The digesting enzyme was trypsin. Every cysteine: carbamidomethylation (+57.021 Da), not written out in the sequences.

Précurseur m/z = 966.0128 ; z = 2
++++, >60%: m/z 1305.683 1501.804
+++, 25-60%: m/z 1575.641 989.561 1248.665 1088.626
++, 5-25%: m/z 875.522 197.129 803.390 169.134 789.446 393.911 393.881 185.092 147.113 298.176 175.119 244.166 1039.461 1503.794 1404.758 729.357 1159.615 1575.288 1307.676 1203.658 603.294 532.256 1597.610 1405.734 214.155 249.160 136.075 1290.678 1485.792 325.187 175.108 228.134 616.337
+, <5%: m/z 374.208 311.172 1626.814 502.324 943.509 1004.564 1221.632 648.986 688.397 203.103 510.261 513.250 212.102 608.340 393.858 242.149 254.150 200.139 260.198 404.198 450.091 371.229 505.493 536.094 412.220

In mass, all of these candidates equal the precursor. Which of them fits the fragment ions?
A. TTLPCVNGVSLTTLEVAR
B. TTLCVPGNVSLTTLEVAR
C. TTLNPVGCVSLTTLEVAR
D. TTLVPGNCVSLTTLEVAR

C: TTLNPVGCVSLTTLEVAR. The matched b and y ions number 6 for A, 7 for B, 10 for C and 7 for D.

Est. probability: 0.99
Fragment ions:
169.134 internal-PV-CO
175.108 a2+
175.119 y1+
185.092 b2-H2O+
197.129 internal-PV
200.139 internal-LN-CO
203.103 b2+
212.102 internal-NP
228.134 internal-LN
254.150 internal-PVG
298.176 b3-H2O+
311.172 internal-NPV
325.187 internal-LNP
412.220 b4-H2O+
510.261 b5-NH3+
513.250 internal-PVGCV
608.340 b6-H2O+
688.397 y6+
789.446 y7+
989.561 y9+
1088.626 y10+
1248.665 y11+
1305.683 y12+
1404.758 y13+
1501.804 y14+